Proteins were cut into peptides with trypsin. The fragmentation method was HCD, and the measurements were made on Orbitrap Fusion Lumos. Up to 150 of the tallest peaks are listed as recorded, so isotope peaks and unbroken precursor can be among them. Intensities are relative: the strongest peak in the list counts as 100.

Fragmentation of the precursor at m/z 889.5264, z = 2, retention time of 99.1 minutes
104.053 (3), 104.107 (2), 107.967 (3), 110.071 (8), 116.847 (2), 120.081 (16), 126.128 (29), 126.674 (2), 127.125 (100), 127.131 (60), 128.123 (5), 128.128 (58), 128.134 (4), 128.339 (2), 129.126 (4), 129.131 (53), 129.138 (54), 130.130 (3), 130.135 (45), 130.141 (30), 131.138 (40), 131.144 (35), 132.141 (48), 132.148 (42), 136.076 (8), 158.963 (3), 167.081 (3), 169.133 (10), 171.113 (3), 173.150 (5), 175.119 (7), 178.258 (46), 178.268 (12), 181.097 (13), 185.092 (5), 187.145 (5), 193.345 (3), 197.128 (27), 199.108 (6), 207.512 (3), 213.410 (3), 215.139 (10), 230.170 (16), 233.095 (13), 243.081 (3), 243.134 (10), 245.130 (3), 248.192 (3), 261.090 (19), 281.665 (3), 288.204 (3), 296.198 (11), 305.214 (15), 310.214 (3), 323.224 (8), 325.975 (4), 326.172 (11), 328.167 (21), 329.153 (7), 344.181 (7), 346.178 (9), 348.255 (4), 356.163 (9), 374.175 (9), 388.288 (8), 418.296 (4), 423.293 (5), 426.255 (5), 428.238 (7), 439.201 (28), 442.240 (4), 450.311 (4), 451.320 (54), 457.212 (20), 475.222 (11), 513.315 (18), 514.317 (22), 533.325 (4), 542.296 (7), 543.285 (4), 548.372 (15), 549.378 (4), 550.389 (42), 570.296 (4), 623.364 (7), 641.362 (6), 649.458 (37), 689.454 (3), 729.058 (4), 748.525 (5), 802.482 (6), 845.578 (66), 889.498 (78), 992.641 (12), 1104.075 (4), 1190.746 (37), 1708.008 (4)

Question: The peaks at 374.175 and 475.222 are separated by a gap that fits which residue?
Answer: Between the peaks lies a gap of 101.047, matching threonine (T), for which the residue mass is 101.048.

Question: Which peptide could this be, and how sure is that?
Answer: EMLTLPTFPVVVK[+304.2071] (confident)

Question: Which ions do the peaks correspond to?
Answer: 104.05 is Imm-M | 120.08 is Imm-F | 126.13 is reporter | 127.13 is reporter | 127.13 is reporter | 128.12 is reporter | 128.13 is reporter | 128.13 is reporter | 129.13 is reporter | 129.13 is reporter | 129.14 is reporter | 130.13 is reporter | 130.14 is reporter | 130.14 is reporter | 131.14 is reporter | 131.14 is reporter | 132.14 is reporter | 132.15 is reporter | 169.13 is internal PV-CO | 171.11 is internal PT-CO | 181.10 is internal PT-H2O | 187.15 is internal LT-CO | 197.13 is internal PV | 199.11 is internal PT | 215.14 is internal LT | 233.10 is a2 | 243.08 is b2-H2O | 245.13 is internal ML | 261.09 is b2 | 296.20 is internal PVV | 305.21 is cleaved tag | 346.18 is a3 | 356.16 is b3-H2O | 374.18 is b3 | 451.32 is y1 | 457.21 is b4-H2O | 475.22 is b4 | 542.30 is internal PTFPV | 550.39 is y2 | 570.30 is b5-H2O | 641.36 is internal PTFPVV | 649.46 is y3 | 748.53 is y4 | 845.58 is y5 | 992.64 is y6 | 1190.75 is y8

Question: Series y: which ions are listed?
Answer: y1, y2, y3, y4, y5, y6 and y8.